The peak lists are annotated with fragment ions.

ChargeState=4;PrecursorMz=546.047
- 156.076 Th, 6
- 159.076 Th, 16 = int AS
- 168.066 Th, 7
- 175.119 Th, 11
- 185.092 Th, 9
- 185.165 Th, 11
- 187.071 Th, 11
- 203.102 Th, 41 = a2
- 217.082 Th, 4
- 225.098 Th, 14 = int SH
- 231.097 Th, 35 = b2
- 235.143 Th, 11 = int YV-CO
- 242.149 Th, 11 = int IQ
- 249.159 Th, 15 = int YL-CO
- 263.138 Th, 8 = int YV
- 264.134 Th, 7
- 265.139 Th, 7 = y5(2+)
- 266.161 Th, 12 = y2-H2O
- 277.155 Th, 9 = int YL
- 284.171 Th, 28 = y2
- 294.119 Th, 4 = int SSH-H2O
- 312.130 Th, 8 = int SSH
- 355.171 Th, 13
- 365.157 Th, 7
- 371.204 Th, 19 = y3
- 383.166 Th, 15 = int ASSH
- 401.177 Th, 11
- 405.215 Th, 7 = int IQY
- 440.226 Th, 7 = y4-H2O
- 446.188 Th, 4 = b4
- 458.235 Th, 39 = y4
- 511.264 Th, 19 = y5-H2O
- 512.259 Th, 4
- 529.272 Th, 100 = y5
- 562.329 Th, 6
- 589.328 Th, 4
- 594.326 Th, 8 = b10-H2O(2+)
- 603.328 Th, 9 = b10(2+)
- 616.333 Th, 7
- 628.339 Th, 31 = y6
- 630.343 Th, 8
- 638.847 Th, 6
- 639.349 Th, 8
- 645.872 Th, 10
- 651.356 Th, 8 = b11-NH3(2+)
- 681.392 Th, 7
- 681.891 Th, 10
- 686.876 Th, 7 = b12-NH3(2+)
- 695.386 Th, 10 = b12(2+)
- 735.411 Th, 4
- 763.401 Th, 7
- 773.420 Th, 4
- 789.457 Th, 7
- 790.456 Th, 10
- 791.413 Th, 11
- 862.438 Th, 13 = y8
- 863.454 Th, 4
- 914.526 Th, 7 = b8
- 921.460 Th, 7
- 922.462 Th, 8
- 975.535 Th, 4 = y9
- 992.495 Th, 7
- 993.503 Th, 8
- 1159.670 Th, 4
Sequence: TENTKKVIQYLAYVASSHK as its M+1 isotope 90%
Mods: none
Share of listed intensity explained: 68%
Bond coverage: 11 of 18
Precursor neutral mass: 2180.159 Da (M+1 peak)
Order not shown by the fragments: T1-E2, N3-T4, K5-I8, Q9-Y10, H18-K19

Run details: The sample was taken from Homo sapiens. Experimental condition: clinical group: rheumatoid arthritis; material: CD56+ NK cells; method: LC-MS/MS Q Exactive. The digest was prepared with trypsin. Fragmented by HCD.